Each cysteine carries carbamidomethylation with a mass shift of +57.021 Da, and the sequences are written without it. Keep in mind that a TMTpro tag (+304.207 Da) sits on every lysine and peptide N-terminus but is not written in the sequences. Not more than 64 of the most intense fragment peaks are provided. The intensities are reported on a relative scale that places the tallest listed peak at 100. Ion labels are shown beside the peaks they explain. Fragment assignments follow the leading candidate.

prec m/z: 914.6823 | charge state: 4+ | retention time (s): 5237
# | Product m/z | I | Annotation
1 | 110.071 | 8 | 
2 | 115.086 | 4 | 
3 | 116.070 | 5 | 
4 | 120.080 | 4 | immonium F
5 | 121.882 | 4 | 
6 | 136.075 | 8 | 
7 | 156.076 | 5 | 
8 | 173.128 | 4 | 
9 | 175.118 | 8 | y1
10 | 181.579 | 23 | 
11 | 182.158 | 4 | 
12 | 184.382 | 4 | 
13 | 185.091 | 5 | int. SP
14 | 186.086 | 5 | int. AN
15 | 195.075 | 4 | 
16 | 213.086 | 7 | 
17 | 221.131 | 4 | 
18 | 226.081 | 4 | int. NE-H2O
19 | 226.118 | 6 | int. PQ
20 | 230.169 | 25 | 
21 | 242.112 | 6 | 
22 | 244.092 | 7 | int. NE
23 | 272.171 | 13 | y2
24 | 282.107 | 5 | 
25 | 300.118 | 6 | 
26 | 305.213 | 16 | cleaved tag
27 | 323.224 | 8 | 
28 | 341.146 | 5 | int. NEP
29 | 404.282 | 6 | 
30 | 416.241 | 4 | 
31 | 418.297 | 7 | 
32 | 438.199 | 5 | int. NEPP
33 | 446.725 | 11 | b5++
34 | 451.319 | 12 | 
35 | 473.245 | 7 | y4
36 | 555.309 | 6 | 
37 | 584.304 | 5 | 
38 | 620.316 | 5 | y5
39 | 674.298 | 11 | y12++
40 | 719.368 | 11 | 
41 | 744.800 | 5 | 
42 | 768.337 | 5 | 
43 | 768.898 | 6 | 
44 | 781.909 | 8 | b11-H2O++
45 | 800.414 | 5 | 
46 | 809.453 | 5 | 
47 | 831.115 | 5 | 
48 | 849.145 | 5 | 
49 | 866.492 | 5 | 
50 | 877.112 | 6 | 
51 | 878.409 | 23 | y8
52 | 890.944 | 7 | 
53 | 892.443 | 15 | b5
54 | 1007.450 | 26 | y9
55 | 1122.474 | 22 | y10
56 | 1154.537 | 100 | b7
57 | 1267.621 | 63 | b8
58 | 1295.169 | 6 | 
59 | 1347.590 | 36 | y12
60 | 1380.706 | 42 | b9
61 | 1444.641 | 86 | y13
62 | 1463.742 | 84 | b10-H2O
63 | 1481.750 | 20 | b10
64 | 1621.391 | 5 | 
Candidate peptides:
  RDNSDFDLLTVSETANEPPQDEGNSFNSPR [probable, 90%]
Calculated mass: 3654.6995 Da
Precursor mass error: +0.2 ppm
Intensity explained: 72%
Cleavages seen: 14 of 29
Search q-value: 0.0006
Source protein: Eukaryotic translation initiation factor 3 subunit D (Eif3d, O70194)
Species: Mus musculus
Order not fixed by the main ion series: R1-D5, F6-D7, V11-E17, P19-Q20, G23-S25, N27-S28

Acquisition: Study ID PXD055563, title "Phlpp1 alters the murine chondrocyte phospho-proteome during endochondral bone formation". Origin (species): Mus musculus. Sample details: material: chondrocytes; extract: total protein (unenriched); fraction: 12. The proteins had been digested by trypsin. For these measurements the instrument was Orbitrap Fusion Lumos.